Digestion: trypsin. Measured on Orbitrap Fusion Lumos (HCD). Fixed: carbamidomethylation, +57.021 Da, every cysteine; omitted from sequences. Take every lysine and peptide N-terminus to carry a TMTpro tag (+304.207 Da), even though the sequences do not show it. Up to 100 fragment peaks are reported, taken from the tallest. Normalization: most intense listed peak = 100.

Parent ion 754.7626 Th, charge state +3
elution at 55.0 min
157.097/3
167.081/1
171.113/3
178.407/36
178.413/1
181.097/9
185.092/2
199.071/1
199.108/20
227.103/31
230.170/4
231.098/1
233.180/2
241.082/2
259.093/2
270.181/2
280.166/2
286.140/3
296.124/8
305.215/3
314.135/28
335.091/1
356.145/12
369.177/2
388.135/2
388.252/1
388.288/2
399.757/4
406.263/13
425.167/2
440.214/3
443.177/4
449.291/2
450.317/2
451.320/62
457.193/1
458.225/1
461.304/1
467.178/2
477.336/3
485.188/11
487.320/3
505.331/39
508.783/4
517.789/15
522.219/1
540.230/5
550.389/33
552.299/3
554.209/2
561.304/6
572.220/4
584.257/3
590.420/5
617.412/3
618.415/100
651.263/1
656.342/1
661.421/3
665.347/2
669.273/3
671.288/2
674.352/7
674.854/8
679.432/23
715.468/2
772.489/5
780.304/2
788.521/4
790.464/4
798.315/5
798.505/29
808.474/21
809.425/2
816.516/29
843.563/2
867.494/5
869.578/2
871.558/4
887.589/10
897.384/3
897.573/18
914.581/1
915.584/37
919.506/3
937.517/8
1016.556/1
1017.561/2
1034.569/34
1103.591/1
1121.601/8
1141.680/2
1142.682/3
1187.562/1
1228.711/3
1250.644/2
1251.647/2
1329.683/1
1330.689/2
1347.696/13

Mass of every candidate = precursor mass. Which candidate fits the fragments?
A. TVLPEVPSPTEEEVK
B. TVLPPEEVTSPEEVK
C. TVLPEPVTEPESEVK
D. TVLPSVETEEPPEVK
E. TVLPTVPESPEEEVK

E, namely TVLPTVPESPEEEVK. b and y ions matched in the spectrum: 9 for A, 8 for B, 10 for C, 7 for D and 20 for E.

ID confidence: very high
Annotated peaks: 157.097 (internal SP-CO); 167.081 (internal SP-H2O); 171.113 (internal PT-CO); 181.097 (internal PT-H2O); 185.092 (internal SP); 199.108 (internal PT); 227.103 (internal PE); 231.098 (internal EE-CO); 241.082 (internal EE-H2O); 259.093 (internal EE); 296.124 (internal PES-H2O); 305.215 (whole tag); 314.135 (internal PES); 356.145 (internal PEE); 388.135 (internal EEE); 406.263 (b1); 443.177 (internal ESPE); 451.320 (y1); 477.336 (a2); 485.188 (internal PEEE); 487.320 (b2-H2O); 505.331 (b2); 508.783 (y6-H2O++); 517.789 (y6++); 540.230 (internal PESPE); 550.389 (y2); 552.299 (y7-H2O++); 561.304 (y7++); 584.257 (internal PEEEV); 590.420 (a3); 618.415 (b3); 661.421 (y3-H2O); 665.347 (y9-H2O++); 669.273 (internal PESPEE); 674.352 (y9++); 674.854 (y9++ isotope); 679.432 (y3); 715.468 (b4); 788.521 (a5); 790.464 (y4-H2O); 798.505 (b5-H2O); 808.474 (y4); 816.516 (b5); 887.589 (a6); 897.573 (b6-H2O); 915.584 (b6); 919.506 (y5-H2O); 937.517 (y5); 1016.556 (y6-H2O); 1034.569 (y6); 1103.591 (y7-H2O); 1121.601 (y7); 1141.680 (b8); 1142.682 (b8 isotope); 1228.711 (b9); 1250.644 (y8); 1251.647 (y8 isotope); 1329.683 (y9-H2O); 1330.689 (y9-H2O isotope); 1347.696 (y9)